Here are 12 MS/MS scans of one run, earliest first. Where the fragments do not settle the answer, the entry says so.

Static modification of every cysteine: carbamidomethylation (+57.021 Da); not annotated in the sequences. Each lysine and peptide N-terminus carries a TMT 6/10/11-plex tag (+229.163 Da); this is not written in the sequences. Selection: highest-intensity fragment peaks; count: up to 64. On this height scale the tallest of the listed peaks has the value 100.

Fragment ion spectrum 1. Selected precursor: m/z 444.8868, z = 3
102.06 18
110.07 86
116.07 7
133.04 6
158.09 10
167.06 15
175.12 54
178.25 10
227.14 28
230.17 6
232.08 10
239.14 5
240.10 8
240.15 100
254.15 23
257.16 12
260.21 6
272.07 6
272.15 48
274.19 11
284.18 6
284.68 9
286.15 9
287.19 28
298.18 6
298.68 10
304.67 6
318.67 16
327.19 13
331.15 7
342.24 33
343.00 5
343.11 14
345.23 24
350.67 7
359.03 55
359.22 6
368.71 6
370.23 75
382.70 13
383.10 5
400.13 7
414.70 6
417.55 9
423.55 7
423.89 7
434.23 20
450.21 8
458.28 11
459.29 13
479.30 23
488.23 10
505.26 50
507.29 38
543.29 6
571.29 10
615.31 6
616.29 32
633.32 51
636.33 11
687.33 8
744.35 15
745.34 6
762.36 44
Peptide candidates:
#1 GM(+15.99)HEQCAVR (99%)
Precursor error: +8.1 ppm | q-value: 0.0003 | Taxon: Desulfitobacterium hafniense | Precursor neutral mass: 1331.639 Da
Explained peaks:
110.07,Imm-H
370.23,b2-CH4SO
175.12,y1
633.32,y5
505.26,y4
762.36,y6
507.29,b3-CH4SO
616.29,y5-NH3
287.19,b1
345.23,y3
434.23,b2
102.06,Imm-E
744.35,y6-H2O
257.16,y2-NH3
274.19,y2
636.33,b4-CH4SO
488.23,y4-NH3
158.09,y1-NH3
232.08,int(CA)
571.29,b3
286.15,b3^2
450.21,y7^2
423.89,parent-CH4SO^3 M+1
331.15,int(CAV)
350.67,b4^2
423.55,parent-CH4SO^3
230.17,tag ion
133.04,Imm-C(cam)
745.34,y6-NH3
414.70,b5^2
543.29,a3

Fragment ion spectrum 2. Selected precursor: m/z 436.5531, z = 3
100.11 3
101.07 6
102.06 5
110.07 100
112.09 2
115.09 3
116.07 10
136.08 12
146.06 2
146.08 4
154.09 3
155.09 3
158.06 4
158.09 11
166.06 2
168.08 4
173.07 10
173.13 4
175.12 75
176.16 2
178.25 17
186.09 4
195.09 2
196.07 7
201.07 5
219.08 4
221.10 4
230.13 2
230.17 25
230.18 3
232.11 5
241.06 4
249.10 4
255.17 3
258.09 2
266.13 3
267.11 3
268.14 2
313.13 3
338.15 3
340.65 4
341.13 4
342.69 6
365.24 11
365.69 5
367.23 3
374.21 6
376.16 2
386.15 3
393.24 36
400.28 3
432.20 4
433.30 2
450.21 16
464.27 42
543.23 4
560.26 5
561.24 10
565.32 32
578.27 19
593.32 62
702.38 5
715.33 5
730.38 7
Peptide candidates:
#1 YAEHQGW(+31.99)R (90%)
Precursor error: +9.0 ppm | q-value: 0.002 | Taxon: Desulfitobacterium hafniense | Precursor neutral mass: 1306.637 Da
Explained peaks:
110.07,Imm-H
175.12,y1
593.32,b3
464.27,b2
393.24,b1
565.32,a3
230.17,tag ion
578.27,y4
450.21,y3
136.08,Imm-Y
365.24,a1
158.09,y1-NH3
561.24,y4-NH3
730.38,b4
101.07,Imm-Q
560.26,y4-H2O
702.38,a4
715.33,y5
102.06,Imm-E
365.69,b4^2
249.10,int(EH-H2O)
432.20,y3-H2O
186.09,int(QG)
266.13,int(HQ)
267.11,int(EH)
338.15,int(AEH)
376.16,y2-NH3
112.09,Imm-R-NH3

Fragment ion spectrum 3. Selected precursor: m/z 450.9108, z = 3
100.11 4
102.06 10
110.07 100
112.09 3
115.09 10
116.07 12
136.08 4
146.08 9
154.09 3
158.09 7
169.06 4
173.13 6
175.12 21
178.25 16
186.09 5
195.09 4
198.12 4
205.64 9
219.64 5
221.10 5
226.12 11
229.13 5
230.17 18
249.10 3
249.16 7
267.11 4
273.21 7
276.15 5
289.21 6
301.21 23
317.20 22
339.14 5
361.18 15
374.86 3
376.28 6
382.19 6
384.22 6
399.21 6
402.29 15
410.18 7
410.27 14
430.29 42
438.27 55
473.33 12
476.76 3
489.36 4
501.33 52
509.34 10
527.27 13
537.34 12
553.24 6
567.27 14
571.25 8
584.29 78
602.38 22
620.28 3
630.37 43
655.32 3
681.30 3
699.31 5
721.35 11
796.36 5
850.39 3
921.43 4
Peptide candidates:
#1 SLAEHGQH(+15.99)AR (75%)
Precursor neutral mass: 1349.711 Da
Explained peaks:
110.07,Imm-H
584.29,y5
501.33,b3
630.37,b4
430.29,b2
602.38,a4
317.20,b1
175.12,y1
230.17,tag ion
361.18,y6^2
402.29,a2
567.27,y5-NH3
527.27,y4
473.33,a3
721.35,y6
102.06,Imm-E
158.09,y1-NH3
410.18,int(GQH(+15.99)A)
289.21,a1
399.21,y3
384.22,b5^2
382.19,y3-NH3
339.14,int(GQH(+15.99))
229.13,y2-NH3
186.09,int(GQ)
195.09,int(HG)
267.11,int(EH)
921.43,y8
850.39,y7
476.76,b7^2
249.10,int(EH-H2O)
112.09,Imm-R-NH3

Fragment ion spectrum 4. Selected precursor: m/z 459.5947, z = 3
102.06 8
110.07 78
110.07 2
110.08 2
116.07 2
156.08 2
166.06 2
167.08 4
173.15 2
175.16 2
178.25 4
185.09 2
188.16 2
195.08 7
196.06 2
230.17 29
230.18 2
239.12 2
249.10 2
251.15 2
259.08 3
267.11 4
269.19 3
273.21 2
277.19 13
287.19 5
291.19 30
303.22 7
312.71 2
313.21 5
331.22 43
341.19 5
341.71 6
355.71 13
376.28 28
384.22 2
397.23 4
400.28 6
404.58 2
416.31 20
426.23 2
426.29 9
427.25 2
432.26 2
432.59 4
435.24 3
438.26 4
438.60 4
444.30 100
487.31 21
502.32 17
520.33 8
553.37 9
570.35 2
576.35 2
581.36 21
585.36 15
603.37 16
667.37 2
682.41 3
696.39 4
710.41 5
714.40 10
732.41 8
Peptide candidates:
#1 TIHEM(+31.99)QK (90%)
Precursor error: +6.3 ppm | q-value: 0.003 | Taxon: Desulfitobacterium hafniense | Precursor neutral mass: 1375.762 Da
Explained peaks:
444.30,b2
110.07,Imm-H
331.22,b1
291.19,b3^2
230.17,tag ion
376.28,y1
487.31,y2-NH3
581.36,b3
416.31,a2
355.71,b4^2
553.37,a3
426.29,b2-H2O
102.06,Imm-E
303.22,a1
710.41,b4
267.11,int(HE)
682.41,a4
667.37,y3
239.12,int(HE-CO)
251.15,int(IH)
249.10,int(HE-H2O)

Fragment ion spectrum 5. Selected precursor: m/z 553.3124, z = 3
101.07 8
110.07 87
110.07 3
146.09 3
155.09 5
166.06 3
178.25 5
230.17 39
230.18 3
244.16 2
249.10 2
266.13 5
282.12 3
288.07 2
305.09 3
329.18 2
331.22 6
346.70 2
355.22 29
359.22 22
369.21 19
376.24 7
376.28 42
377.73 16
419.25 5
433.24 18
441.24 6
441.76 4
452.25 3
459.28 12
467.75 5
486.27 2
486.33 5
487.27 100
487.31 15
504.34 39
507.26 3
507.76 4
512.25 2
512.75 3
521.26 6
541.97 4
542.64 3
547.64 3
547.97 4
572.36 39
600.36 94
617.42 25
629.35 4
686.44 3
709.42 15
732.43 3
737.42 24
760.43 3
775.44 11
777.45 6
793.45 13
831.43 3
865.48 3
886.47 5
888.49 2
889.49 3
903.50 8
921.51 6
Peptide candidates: none found
Precursor neutral mass: 1656.915 Da

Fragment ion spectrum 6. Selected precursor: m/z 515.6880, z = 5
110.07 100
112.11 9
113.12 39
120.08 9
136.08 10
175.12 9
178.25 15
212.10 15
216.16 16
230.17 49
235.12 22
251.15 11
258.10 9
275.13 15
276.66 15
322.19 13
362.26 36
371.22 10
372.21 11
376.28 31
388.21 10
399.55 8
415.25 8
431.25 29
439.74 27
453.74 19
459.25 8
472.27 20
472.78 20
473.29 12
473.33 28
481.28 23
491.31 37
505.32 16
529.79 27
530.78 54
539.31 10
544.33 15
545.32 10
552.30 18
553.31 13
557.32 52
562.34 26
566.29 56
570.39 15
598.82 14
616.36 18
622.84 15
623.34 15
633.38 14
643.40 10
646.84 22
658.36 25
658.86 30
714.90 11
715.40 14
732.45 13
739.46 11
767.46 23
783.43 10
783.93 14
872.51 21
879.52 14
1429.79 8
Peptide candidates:
#1 RDQNYPGAIAIHHPNVGEK (75%)
Precursor neutral mass: 2573.404 Da
Explained peaks:
110.07,Imm-H
566.29,b8^2
530.78,b7^2
230.17,tag ion
376.28,y1
658.86,b10^2 M+1
562.34,y3
658.36,b10^2
872.51,y6
453.74,b5^2
505.32,y2
623.34,b9^2 M+1
622.84,b9^2
544.33,y3-H2O
715.40,b11^2 M+1
783.93,b12^2 M+1
322.19,int(AIH)
372.21,b4^2
714.90,b11^2
251.15,b2^2
643.40,y4-H2O
783.43,b12^2
136.08,Imm-Y
388.21,int(IHH)
545.32,y3-NH3
459.25,int(AIHH)

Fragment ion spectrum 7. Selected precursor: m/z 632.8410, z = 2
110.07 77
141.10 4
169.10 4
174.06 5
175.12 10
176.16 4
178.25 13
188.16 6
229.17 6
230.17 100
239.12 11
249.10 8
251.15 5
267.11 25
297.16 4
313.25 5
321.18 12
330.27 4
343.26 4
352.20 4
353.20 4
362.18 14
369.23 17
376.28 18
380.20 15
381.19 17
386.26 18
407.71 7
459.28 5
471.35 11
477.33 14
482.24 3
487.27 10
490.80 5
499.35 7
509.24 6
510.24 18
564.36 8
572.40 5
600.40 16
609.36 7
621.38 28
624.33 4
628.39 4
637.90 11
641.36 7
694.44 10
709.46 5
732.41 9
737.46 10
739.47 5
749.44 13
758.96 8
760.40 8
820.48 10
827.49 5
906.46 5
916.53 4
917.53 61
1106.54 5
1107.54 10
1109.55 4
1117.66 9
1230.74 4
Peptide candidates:
#1 EGAHW(+3.99)YLR (50%)
Precursor neutral mass: 1263.667 Da
Explained peaks:
230.17,tag ion
110.07,Imm-H
381.19,y5-NH3^2
487.27,b3
175.12,y1
407.71,b5^2
906.46,y7
459.28,a3

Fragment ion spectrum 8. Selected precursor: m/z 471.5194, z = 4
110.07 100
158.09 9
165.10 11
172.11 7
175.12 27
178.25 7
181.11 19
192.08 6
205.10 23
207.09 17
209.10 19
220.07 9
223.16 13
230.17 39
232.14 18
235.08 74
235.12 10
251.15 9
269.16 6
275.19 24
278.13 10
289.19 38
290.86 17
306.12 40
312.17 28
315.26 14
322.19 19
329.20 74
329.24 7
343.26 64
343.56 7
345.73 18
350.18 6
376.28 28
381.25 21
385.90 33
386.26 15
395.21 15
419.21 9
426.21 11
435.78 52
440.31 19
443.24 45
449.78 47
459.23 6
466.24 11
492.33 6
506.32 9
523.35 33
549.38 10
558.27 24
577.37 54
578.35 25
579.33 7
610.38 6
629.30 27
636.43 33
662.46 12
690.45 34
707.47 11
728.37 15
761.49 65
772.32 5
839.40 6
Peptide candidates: no confident match
Precursor neutral mass: 1882.048 Da

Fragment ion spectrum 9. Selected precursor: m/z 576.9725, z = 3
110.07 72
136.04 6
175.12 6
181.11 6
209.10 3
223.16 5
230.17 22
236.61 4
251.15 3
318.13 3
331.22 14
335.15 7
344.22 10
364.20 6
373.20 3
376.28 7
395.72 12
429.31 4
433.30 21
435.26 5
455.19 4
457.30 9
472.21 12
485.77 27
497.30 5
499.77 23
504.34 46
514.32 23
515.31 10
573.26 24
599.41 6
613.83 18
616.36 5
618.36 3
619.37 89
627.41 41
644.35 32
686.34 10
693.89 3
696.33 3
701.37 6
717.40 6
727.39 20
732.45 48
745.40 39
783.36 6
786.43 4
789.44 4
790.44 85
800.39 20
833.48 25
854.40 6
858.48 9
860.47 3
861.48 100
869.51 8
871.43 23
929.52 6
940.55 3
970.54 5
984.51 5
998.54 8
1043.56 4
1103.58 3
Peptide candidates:
#1 TPSQ(+0.98)TLANLTHCR (99%)
Precursor error: +7.5 ppm | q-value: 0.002 | Taxon: Desulfitobacterium hafniense | Precursor neutral mass: 1727.896 Da
Explained peaks:
110.07,Imm-H
745.40,b5
644.35,b4
573.26,y4
871.43,y7
230.17,tag ion
727.39,b5-H2O
800.39,y6
331.22,b1
472.21,y3
686.34,y5
515.31,b3
858.48,b6
335.15,y2
854.40,y7-NH3
175.12,y1
717.40,a5
929.52,b7
783.36,y6-NH3
616.36,a4
497.30,b3-H2O
984.51,y8
455.19,y3-NH3
1043.56,b8
236.61,y3^2
318.13,y2-NH3

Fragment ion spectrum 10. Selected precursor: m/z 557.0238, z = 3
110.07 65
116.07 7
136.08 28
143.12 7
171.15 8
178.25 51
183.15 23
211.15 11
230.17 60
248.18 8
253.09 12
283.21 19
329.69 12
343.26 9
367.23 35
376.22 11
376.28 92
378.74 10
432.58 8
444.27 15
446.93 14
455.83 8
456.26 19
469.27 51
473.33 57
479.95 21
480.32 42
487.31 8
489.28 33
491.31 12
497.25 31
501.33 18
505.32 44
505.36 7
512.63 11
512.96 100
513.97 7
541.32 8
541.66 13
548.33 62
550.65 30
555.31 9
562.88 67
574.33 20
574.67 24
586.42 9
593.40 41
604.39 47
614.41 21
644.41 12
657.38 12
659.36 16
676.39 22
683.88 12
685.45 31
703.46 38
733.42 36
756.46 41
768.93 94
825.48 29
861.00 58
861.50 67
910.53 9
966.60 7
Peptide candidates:
#1 HLIYPIVVEK (99%)
Precursor error: +6.9 ppm | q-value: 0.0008 | Taxon: Desulfitobacterium hafniense | Precursor neutral mass: 1668.050 Da
Explained peaks:
376.28,y1
110.07,Imm-H
230.17,tag ion
604.39,y3
505.32,y2
480.32,b2
756.46,b4
593.40,b3
703.46,y4
367.23,b1
685.45,y4-H2O
136.08,Imm-Y
378.74,b4^2
487.31,y2-H2O
966.60,b6

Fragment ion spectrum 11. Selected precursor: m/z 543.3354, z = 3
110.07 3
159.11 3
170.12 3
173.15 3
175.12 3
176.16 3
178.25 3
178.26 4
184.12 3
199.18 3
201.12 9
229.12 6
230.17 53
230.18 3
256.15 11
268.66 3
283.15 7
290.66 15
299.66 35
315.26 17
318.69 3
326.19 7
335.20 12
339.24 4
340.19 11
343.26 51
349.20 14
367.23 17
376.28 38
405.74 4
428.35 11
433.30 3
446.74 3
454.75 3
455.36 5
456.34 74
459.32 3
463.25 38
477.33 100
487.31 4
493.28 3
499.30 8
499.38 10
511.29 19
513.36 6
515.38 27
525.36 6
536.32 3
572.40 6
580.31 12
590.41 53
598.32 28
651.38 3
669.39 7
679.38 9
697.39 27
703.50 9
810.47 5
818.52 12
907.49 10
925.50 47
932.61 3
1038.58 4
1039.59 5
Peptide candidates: no reliable match
Precursor neutral mass: 1626.984 Da

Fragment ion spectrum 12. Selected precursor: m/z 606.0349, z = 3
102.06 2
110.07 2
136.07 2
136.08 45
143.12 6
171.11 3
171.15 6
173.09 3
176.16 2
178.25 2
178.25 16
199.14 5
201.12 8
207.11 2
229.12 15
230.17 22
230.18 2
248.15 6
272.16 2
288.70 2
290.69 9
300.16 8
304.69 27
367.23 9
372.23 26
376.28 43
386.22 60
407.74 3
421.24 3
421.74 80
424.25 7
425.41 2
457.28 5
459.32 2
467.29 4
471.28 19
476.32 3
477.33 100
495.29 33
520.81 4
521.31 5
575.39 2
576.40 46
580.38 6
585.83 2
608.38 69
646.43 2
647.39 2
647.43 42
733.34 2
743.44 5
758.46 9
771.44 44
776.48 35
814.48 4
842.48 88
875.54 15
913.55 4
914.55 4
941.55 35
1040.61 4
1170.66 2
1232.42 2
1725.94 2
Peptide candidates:
#1 HGALYAVVEAVTK (99%)
Precursor error: +9.3 ppm | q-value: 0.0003 | Taxon: Desulfitobacterium hafniense | Precursor neutral mass: 1815.083 Da
Explained peaks:
477.33,y2
842.48,b6
421.74,b6^2
608.38,b4
386.22,b5^2
576.40,y3
136.08,Imm-Y
771.44,b5
376.28,y1
647.43,y4
776.48,y5
941.55,b7
495.29,b3
304.69,b4^2
230.17,tag ion
471.28,b7^2
229.12,int(VE)
875.54,y6
367.23,b1
758.46,y5-H2O
300.16,int(VEA)
201.12,int(VT)
424.25,b2
171.15,int(VV-CO)
143.12,int(AV-CO)
580.38,a4
248.15,b3^2
743.44,a5
199.14,int(VV)
521.31,b8^2 M+1
1040.61,b8
914.55,a7 M+1
467.29,a3
520.81,b8^2
814.48,a6
913.55,a7
171.11,int(AV)
102.06,Imm-E
288.70,y3^2
110.07,Imm-H
459.32,y2-H2O
272.16,int(AVT)

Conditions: Sample from Desulfitobacterium hafniense DCB-2. Sample details: strain: DCB-2; material: cells; extract: OFF-Gel peptide fraction; fraction: 09. The proteins underwent trypsin digestion. Acquisition: HCD on Orbitrap Fusion Lumos.